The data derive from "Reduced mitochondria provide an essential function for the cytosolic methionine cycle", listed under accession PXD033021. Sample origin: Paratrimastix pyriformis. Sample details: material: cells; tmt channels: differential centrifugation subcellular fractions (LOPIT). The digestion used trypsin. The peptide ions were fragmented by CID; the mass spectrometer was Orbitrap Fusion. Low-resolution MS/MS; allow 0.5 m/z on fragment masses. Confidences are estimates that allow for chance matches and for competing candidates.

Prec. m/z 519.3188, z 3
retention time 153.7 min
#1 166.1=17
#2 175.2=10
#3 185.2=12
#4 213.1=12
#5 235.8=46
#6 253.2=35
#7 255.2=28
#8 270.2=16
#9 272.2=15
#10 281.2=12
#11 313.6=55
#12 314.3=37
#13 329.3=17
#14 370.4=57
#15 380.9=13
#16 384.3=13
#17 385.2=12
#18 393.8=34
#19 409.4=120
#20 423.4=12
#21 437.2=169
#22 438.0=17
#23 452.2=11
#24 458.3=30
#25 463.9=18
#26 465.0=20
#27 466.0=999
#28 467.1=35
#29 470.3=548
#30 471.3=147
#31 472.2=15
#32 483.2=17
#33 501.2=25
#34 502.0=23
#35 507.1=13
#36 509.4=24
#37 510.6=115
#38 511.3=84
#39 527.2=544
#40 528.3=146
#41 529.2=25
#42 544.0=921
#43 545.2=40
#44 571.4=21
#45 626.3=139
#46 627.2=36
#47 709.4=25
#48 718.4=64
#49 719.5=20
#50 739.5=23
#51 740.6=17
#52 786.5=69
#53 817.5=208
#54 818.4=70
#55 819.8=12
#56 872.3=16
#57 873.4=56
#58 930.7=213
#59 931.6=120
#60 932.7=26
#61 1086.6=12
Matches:
- (tmt)-LDLFVLVGPTPR: 99%
Calculated mass: 1554.9337 Da | Explained intensity: 79% | Protein's organism: Paratrimastix pyriformis | Measured neutral mass: 1554.935 Da | Order not fixed by the main ion series: L1-D2, P9-R12
Peak assignments: 235.8 [y(4)^2], 313.6 [y(6)^2], 370.4 [y(7)^2], 409.4 [b(5)^2], 458.3 [b(2)], 466.0 [b(6)^2], 470.3 [y(4)], 471.3 [y(4) M+1], 527.2 [y(5)], 528.3 [y(5) M+1], 544.0 [b(8)^2], 571.4 [b(3)], 626.3 [y(6)], 627.2 [y(6) M+1], 718.4 [b(4)], 719.5 [b(4) M+1], 739.5 [y(7)], 817.5 [b(5)], 818.4 [b(5) M+1], 930.7 [b(6)], 931.6 [b(6) M+1]